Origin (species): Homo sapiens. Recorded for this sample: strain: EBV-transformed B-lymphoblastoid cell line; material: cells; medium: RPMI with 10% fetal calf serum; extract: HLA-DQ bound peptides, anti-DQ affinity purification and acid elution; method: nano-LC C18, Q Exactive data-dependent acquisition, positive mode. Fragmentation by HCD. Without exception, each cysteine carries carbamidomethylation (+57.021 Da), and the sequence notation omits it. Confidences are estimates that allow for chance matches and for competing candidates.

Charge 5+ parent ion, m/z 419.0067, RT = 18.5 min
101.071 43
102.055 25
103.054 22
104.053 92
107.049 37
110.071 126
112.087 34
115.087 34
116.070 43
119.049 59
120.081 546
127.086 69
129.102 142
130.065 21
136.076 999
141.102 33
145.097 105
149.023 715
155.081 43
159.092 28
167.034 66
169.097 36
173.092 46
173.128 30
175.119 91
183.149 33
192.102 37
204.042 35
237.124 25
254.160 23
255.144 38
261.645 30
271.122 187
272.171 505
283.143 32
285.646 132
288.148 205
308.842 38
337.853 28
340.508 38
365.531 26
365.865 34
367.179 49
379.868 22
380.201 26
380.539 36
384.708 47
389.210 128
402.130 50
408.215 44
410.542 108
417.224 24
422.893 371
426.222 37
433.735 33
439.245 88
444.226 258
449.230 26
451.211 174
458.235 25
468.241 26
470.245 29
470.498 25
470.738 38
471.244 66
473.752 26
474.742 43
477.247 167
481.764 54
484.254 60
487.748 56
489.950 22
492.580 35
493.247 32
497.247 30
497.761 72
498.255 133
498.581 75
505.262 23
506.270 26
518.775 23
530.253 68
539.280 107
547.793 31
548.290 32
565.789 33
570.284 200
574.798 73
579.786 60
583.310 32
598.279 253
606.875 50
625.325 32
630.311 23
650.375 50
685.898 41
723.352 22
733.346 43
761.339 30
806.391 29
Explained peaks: 102.055 [imm(E)], 104.053 [imm(M)], 112.087 [imm(R-NH3)], 120.081 [imm(F)], 127.086 [int(PG-CO)], 136.076 [imm(Y)], 145.097 [int(TA-CO)], 155.081 [int(PG)], 173.092 [int(TA)], 175.119 [y1], 254.160 [y2-H2O], 255.144 [y2-NH3], 271.122 [b2-NH3], 272.171 [y2], 288.148 [b2], 308.842 [y8 3+], 337.853 [y9 3+], 384.708 [y7 2+], 410.542 [y11 3+], 444.226 [y12 3+], 451.211 [b3], 458.235 [y4], 497.247 [int(PGRGE)], 497.761 [y9-NH3 2+], 498.581 [y13 3+], 506.270 [y9 2+], 570.284 [a4], 598.279 [b4], 733.346 [a5], 761.339 [b5]
Candidates:
1) MRYFYTAM(ox)SRPGRGEPR 99%
Theoretical neutral mass: 2089.9938 Da
Explained intensity: 50%
Stretches of unproven order: M1-R2, A7-M8, P11-R13, G14-E15